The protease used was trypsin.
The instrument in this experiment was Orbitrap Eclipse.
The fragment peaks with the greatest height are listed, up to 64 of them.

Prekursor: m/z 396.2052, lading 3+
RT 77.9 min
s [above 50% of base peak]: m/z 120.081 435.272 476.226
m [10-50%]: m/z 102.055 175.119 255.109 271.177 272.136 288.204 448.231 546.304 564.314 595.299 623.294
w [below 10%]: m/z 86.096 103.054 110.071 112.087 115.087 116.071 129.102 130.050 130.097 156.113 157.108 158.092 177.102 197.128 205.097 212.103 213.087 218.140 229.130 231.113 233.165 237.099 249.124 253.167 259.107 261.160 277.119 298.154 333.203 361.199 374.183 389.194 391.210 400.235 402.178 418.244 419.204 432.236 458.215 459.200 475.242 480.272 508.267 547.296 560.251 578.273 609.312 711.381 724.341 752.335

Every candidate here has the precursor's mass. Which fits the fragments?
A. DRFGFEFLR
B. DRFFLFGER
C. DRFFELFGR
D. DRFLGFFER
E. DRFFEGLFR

Best fit: A

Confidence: 99%
Assignments:
86.096  imm. L/I
102.055  imm. E
112.087  imm. R-NH3
120.081  imm. F
157.108  y1-H2O
158.092  y1-NH3
175.119  y1
177.102  internal FG-CO
205.097  internal FG
218.140  y3^2+
233.165  internal FL-CO
249.124  internal FE-CO
255.109  b2-NH3
259.107  internal FE-H2O
261.160  internal FL
271.177  y2-NH3
272.136  b2
277.119  internal FE
288.204  y2
361.199  internal RFG
391.210  a3
402.178  b3-NH3
418.244  y3-NH3
419.204  b3
435.272  y3
448.231  a4
458.215  b4-H2O
459.200  b4-NH3
476.226  b4
508.267  internal RFGF
546.304  y4-H2O
564.314  y4
595.299  a5
623.294  b5
711.381  y5
724.341  a6
752.335  b6